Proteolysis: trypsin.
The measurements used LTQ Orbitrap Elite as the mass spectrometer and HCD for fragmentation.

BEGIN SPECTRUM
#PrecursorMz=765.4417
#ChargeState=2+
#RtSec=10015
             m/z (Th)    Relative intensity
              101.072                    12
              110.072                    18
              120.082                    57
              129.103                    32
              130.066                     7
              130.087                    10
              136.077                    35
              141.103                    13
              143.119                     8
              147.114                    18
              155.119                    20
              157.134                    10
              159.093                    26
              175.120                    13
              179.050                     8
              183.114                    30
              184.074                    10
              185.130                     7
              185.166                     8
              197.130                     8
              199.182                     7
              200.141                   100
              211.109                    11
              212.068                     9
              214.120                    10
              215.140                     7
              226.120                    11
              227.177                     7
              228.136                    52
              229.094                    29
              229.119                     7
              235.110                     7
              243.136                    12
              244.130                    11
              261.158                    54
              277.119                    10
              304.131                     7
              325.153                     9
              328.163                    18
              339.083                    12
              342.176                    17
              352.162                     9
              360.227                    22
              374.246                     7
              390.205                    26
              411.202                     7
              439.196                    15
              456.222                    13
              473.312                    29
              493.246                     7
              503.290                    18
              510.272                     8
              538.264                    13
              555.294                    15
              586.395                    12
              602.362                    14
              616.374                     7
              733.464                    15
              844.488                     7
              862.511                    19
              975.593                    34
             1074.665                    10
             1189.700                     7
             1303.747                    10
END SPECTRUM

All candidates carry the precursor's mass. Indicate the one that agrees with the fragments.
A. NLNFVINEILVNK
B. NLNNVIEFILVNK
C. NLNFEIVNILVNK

Answer: B (NLNNVIEFILVNK).

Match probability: 99%
Marked peaks: 120.082 (imm. F) | 129.103 (y1-18) | 130.087 (y1-17) | 147.114 (y1) | 199.182 (internal IL-28) | 200.141 (a2) | 211.109 (b2-17) | 214.120 (internal NV) | 215.140 (internal IE-28) | 227.177 (internal IL) | 228.136 (b2) | 229.094 (internal NN) | 243.136 (internal IE) | 244.130 (y2-17) | 261.158 (y2) | 277.119 (internal EF) | 325.153 (b3-17) | 328.163 (internal NNV) | 342.176 (b3) | 360.227 (y3) | 374.246 (internal FIL) | 390.205 (internal IEF) | 439.196 (b4-17) | 456.222 (b4) | 473.312 (y4) | 503.290 (internal IEFI) | 538.264 (b5-17) | 555.294 (b5) | 586.395 (y5) | 733.464 (y6) | 844.488 (y7-18) | 862.511 (y7) | 975.593 (y8) | 1074.665 (y9)